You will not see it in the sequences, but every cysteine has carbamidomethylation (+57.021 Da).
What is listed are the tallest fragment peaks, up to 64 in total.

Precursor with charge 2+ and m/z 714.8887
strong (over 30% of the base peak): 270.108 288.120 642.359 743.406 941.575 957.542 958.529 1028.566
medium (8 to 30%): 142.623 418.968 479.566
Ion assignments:
mz,ion
270.108,b3-H2O
288.120,b3
642.359,y6
743.406,y7
957.542,y9
Proposed peptide: ASELATLTPEGLAR
Certainty: 90%
Other contenders: none in contention
Modified residues: none | Calculated mass: 1427.7620 Da | Error: +0.6 ppm | Protein: Secreted exoenzyme S (exoS, G3XDA1) | Location: 120-133 | Taxon: Pseudomonas aeruginosa

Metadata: Species listed for the study: Pseudomonas aeruginosa and Achromobacter xylosoxidans. Proteins were proteolysed with trypsin. Data acquired on Q Exactive HF.